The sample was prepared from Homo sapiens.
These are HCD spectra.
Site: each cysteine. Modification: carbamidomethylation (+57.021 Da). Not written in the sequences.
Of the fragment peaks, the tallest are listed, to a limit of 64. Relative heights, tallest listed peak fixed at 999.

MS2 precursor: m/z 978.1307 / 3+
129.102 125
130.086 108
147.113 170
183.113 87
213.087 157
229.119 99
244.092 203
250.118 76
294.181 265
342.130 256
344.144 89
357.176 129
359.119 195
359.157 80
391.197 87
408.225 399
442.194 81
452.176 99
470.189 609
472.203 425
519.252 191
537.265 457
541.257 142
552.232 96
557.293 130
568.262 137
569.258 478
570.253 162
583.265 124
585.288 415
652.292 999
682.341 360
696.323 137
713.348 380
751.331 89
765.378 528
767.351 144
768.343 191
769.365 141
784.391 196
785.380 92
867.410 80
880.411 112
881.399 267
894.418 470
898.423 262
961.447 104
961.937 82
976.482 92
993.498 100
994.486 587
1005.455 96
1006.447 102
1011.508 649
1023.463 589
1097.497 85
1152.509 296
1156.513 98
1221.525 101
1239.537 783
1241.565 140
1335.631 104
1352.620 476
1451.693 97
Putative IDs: {"LDDQIQANLPDEQVLSEEEIDENFK at M+1": "90%"}
PTMs: none
Molecular formula: C125H195N31O50
Share of listed intensity explained: 85%
Protein: Calpain-1 catalytic subunit (CAPN1, P07384)
Precursor neutral mass: 2931.370 Da (M+1 peak)
Order not shown by the fragments: L1-D2, P10-E12, V14-L15
Identified fragments: {"y5+": 652.292, "y10+": 1239.537, "b9+": 1011.508, "int. PDEQ": 470.189, "y8+": 1023.463, "b9-NH3+": 994.486, "y6+": 765.378, "int. PDEQV": 569.258, "b12+": 1352.620, "y7+": 894.418, "y4+": 537.265, "b4+": 472.203, "b5+": 585.288, "y3+": 408.225, "b6+": 713.348, "int. PDEQVL": 682.341, "y9+": 1152.509, "b8-NH3+": 881.399, "y2+": 294.181, "b8+": 898.423, "int. PDE": 342.130, "int. DQ": 244.092, "b7+": 784.391, "int. DDQ": 359.119, "y4-H2O+": 519.252, "y1+": 147.113, "int. PD": 213.087, "b7-NH3+": 767.351, "b5-NH3+": 568.262, "b6-NH3+": 696.323, "a5+": 557.293, "int. DQI": 357.176, "y1-H2O+": 129.102, "b8-H2O+": 880.411, "y1-NH3+": 130.086, "y8-NH3+": 1006.447, "y10-H2O+": 1221.525, "b9-H2O+": 993.498, "b2+": 229.119, "y12+": 1451.693, "y8-H2O+": 1005.455, "b3+": 344.144, "y3-NH3+": 391.197}